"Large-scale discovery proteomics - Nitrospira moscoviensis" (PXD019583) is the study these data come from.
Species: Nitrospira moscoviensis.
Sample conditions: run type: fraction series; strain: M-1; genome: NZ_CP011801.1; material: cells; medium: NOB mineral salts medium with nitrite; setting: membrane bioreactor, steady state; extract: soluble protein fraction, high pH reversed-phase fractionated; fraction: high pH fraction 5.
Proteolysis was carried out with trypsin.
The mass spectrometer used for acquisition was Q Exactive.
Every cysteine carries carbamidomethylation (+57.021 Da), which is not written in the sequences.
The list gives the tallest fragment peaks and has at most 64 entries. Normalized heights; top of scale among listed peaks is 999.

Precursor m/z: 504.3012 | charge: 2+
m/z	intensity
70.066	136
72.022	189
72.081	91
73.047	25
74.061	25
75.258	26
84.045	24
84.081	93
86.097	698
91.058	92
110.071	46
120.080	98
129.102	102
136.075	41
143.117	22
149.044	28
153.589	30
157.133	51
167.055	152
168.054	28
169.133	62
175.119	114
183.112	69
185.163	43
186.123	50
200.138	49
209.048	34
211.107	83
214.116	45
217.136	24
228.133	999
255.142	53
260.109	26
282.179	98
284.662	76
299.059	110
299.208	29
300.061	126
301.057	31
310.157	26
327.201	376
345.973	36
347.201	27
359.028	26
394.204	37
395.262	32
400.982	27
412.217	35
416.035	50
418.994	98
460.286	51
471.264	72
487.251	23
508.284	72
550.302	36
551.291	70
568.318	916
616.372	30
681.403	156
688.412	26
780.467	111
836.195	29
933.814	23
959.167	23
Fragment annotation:
ion	m/z
y1 +R	175.119
y4 +PAQ	471.264
y5 +P	568.318
y5^2	284.662
y6 +L	681.403
y7 +V	780.467
b2 +LN	228.133
b3 +V	327.201
y5-NH3	551.291
b2-NH3	211.107
a2	200.138
a3	299.208
int. NV-CO	186.123
int. NV	214.116
int. PPAQ	394.204
imm. P	70.066
imm. V	72.081
imm. Q-NH3	84.045
imm. L/I	86.097
Candidate: LNVLPPAQR, secure, 99%
PTMs: none
Molecular formula: C45H78N14O12
Calculated monoisotopic mass: 1006.5924 Da
Error: -4.5 ppm
Explained intensity: 63%
Bond coverage: 5 of 8
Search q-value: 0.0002
Observed mass: 1006.588 Da
Order not fixed by the main ion series: L1-N2, P6-Q8